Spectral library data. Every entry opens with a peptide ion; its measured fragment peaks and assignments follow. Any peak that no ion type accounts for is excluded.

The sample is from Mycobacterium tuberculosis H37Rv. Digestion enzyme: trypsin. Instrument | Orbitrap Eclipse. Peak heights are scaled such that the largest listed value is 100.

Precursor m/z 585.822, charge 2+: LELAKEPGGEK
peak_mz:243.134, ab:100, annotation:b2
peak_mz:487.253, ab:96, annotation:y5
peak_mz:815.427, ab:83, annotation:y8
peak_mz:215.139, ab:79, annotation:a2
peak_mz:464.760, ab:74, annotation:y9^2+
peak_mz:928.519, ab:59, annotation:y9
peak_mz:744.389, ab:50, annotation:y7
peak_mz:616.294, ab:50, annotation:y6
peak_mz:529.280, ab:49, annotation:y10^2+
peak_mz:129.102, ab:37, annotation:y1-H2O
peak_mz:520.278, ab:34, annotation:y10-H2O^2+
peak_mz:469.246, ab:31, annotation:y5-H2O
peak_mz:356.219, ab:27, annotation:b3
Match confidence: 99%